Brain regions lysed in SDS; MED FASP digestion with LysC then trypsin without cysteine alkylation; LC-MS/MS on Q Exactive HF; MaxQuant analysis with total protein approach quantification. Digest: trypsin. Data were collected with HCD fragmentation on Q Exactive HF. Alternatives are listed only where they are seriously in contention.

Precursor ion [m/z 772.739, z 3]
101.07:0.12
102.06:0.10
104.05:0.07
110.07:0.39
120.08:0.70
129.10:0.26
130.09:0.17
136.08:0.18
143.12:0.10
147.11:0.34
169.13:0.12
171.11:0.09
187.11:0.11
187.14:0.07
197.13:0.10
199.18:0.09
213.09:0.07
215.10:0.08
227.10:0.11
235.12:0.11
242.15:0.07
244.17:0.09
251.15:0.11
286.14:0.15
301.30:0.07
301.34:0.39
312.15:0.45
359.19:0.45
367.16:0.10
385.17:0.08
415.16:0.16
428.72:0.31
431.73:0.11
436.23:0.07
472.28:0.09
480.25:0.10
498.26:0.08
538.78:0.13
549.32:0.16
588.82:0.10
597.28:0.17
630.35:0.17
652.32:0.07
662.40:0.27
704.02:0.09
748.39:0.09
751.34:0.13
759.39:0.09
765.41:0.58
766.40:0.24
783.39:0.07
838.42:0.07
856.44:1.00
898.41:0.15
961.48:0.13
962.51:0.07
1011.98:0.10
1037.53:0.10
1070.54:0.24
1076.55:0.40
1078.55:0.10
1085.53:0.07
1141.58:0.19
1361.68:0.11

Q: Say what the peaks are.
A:
* 856.44 = y8
* 765.41 = b7
* 312.15 = internal-PVD
* 359.19 = y3
* 1076.55 = b10
* 110.07 = Imm-H
* 147.11 = y1
* 428.72 = y8++
* 662.40 = b6
* 129.10 = y1-H2O
* 1070.54 = y10
* 1141.58 = y11
* 630.35 = y6
* 130.09 = y1-NH3
* 597.28 = internal-PVDVAD
* 415.16 = internal-CPVD
* 549.32 = b5
* 286.14 = internal-DVA
* 538.78 = b10++
* 169.13 = internal-PV-CO
* 187.11 = internal-VD-CO
* 227.10 = internal-PE
* 1361.68 = b13
* 251.15 = b2
* 431.73 = b8++
* 197.13 = internal-PV
* 102.06 = Imm-E
* 143.12 = internal-VA-CO
* 748.39 = b7-NH3
* 759.39 = y7
* 472.28 = y4
* 171.11 = internal-VA
* 498.26 = internal-PEGTL
* 385.17 = internal-PEGT
* 215.10 = internal-VD
* 436.23 = b4
* 213.09 = internal-PD

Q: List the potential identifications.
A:
1) LHANLLCPVDVADVPEGTLPDK - fairly high

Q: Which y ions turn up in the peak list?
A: y1, y3, y4, y6, y7, y8, y10 and y11.